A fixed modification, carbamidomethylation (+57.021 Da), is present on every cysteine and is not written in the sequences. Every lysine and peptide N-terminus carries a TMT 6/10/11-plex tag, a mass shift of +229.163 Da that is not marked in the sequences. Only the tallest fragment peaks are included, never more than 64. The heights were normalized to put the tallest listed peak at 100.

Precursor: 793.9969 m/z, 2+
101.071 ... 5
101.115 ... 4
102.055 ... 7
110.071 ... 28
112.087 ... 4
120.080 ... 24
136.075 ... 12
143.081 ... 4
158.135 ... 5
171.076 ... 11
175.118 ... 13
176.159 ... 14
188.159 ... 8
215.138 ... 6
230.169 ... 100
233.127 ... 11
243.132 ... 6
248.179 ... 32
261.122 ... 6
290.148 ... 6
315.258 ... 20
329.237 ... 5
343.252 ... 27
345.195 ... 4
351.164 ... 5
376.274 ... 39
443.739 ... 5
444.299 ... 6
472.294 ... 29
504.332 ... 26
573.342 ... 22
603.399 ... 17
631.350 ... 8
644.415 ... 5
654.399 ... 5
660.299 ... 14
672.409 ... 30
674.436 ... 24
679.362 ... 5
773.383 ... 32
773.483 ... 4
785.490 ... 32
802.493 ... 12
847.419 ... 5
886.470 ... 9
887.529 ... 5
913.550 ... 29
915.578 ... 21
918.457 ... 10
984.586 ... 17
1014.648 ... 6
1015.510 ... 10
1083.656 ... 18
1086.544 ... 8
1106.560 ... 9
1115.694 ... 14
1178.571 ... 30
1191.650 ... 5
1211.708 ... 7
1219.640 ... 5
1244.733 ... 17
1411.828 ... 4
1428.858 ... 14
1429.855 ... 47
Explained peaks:
230.169  intact tag
376.274  y1
785.490  b5
672.409  b4
913.550  b6
472.294  b2
343.252  b1
504.332  y2
674.436  y4
573.342  b3
915.578  y6
315.258  a1
1083.656  b8
1244.733  y9
603.399  y3
984.586  b7
1115.694  y8
802.493  y5
102.055  imm(E)
1211.708  b9
1014.648  y7
444.299  a2
644.415  a4
101.071  imm(Q)
654.399  b4-H2O
Proposed sequence: IETVLQAVQK (99%)
Calculated mass: 1585.9809 Da; Error: -1.0 ppm; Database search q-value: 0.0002; Species: Nematostella vectensis; Observed mass: 1585.979 Da; Residues the ladder does not order: none

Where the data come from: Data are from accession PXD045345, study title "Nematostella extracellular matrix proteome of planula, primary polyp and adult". Species sampled: Nematostella vectensis. The sample: material: decellularized mesoglea (extracellular matrix). The proteins underwent trypsin digestion. MS/MS acquired on Q Exactive.